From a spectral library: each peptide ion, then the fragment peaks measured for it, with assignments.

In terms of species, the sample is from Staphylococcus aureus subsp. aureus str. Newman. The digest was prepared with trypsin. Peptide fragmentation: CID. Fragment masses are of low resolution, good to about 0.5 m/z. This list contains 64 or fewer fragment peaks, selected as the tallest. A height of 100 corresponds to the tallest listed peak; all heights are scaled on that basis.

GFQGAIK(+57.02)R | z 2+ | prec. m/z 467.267
(175.1, 5) = y1 / (177.1, 17) = a2 / (205.0, 10) = b2 /
(222.1, 3) / (276.2, 2) / (305.2, 2) /
(310.3, 2) / (333.1, 9) = b3 / (334.3, 6) /
(343.4, 2) / (348.3, 2) / (356.5, 94) /
(357.2, 21) / (360.2, 14) = y2 / (361.2, 2) = y2 iso1 /
(365.2, 21) = y6^2+ / (365.8, 6) / (372.2, 1) /
(373.0, 2) / (380.9, 5) / (389.1, 2) /
(390.2, 6) = b4 / (391.1, 2) / (399.3, 2) /
(409.3, 3) / (410.3, 2) / (416.2, 5) /
(421.7, 3) / (429.4, 1) / (432.2, 3) /
(433.3, 2) / (436.5, 2) / (438.9, 9) = y7^2+ /
(443.0, 2) / (444.5, 14) / (445.2, 6) /
(446.6, 1) / (449.7, 19) / (450.9, 1) /
(452.1, 2) / (455.2, 2) / (456.2, 1) /
(458.1, 14) = precursor-H2O^2+ / (458.9, 23) / (473.3, 20) = y3 /
(474.4, 3) = y3 iso1 / (524.3, 5) / (529.4, 2) /
(544.3, 19) = y4 / (545.4, 4) = y4 iso1 / (546.4, 2) /
(574.4, 3) = b6 / (575.3, 2) = b6 iso1 / (580.1, 2) /
(584.4, 1) / (601.3, 100) = y5 / (602.4, 20) = y5 iso1 /
(623.3, 3) / (712.5, 5) = y6-NH3 / (713.4, 1) = y6-NH3 iso1 /
(717.5, 1) / (729.4, 18) = y6 / (730.4, 6) = y6 iso1 /
(759.4, 2)
P(correct): 0.90

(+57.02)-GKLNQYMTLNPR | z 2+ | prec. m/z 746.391
(243.1, 15) = b2 / (272.2, 25) = y2 / (338.2, 8) = b3-H2O /
(356.3, 18) = b3 / (386.3, 27) = y3 / (470.3, 9) = b4 /
(499.3, 22) = y4 / (519.3, 14) / (581.4, 14) = b5-NH3 /
(600.4, 60) = y5 / (613.5, 9) / (630.4, 8) /
(632.7, 8) / (665.5, 20) / (670.5, 10) /
(689.6, 27) = y11^2+ / (693.2, 14) / (694.1, 13) /
(695.0, 8) / (700.4, 8) / (701.1, 10) /
(703.6, 8) / (710.5, 11) / (715.5, 8) /
(724.1, 21) / (725.7, 13) / (727.7, 13) /
(728.6, 30) / (729.4, 15) / (731.4, 72) = y6 /
(732.4, 10) = y6 iso1 / (734.0, 10) / (734.7, 20) /
(737.1, 40) = precursor-H2O^2+ / (738.1, 59) / (828.5, 31) /
(829.6, 9) / (839.6, 8) / (848.2, 13) /
(849.2, 18) / (867.5, 9) / (892.5, 16) = b7 /
(894.5, 91) = y7 / (895.5, 26) = y7 iso1 / (897.8, 15) /
(931.6, 8) / (933.3, 13) / (959.9, 9) /
(993.6, 11) = b8 / (1022.6, 32) = y8 / (1023.7, 18) = y8 iso1 /
(1024.7, 8) / (1045.8, 9) / (1054.8, 12) /
(1088.7, 9) = b9-H2O / (1089.8, 9) / (1106.8, 29) /
(1119.5, 9) / (1136.6, 94) = y9 / (1137.6, 35) = y9 iso1 /
(1220.7, 33) = b10 / (1232.8, 8) / (1249.7, 100) = y10 /
(1250.8, 25) = y10 iso1
P(correct): 0.85

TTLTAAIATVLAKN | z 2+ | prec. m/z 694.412
(332.2, 17) = y3 / (445.2, 24) = y4 / (452.2, 8) /
(470.3, 8) = b5-H2O / (541.4, 13) = b6-H2O / (544.3, 18) = y5 /
(559.4, 9) = b6 / (630.6, 14) / (632.4, 30) /
(636.4, 11) / (645.3, 34) = y6 / (654.4, 17) = b7-H2O /
(659.1, 9) / (660.5, 14) / (662.8, 9) /
(665.5, 15) / (666.5, 9) / (667.8, 8) /
(671.7, 9) / (672.5, 17) = b7 / (676.4, 37) /
(677.4, 15) / (680.0, 9) / (684.8, 11) /
(685.4, 20) = precursor-H2O^2+ / (716.4, 35) = y7 / (725.4, 12) = b8-H2O /
(743.6, 12) = b8 / (745.2, 21) / (746.0, 19) /
(750.4, 16) / (792.7, 30) / (801.3, 9) /
(802.2, 35) / (804.6, 10) / (805.8, 12) /
(806.7, 22) / (829.5, 24) = y8 / (831.7, 8) /
(847.2, 9) / (848.4, 11) / (856.5, 10) /
(857.7, 8) / (863.2, 21) / (866.3, 15) /
(867.1, 16) / (868.2, 35) / (890.9, 14) /
(891.7, 13) / (899.4, 8) / (900.6, 24) = y9 /
(910.2, 16) / (925.6, 20) = b10-H2O / (927.3, 93) /
(928.0, 51) / (934.1, 63) / (948.3, 100) /
(949.1, 13) / (971.6, 9) = y10 / (983.8, 20) /
(984.6, 11) / (1038.5, 9) / (1056.6, 14) = b11 /
(1072.7, 11) = y11
P(correct): 0.99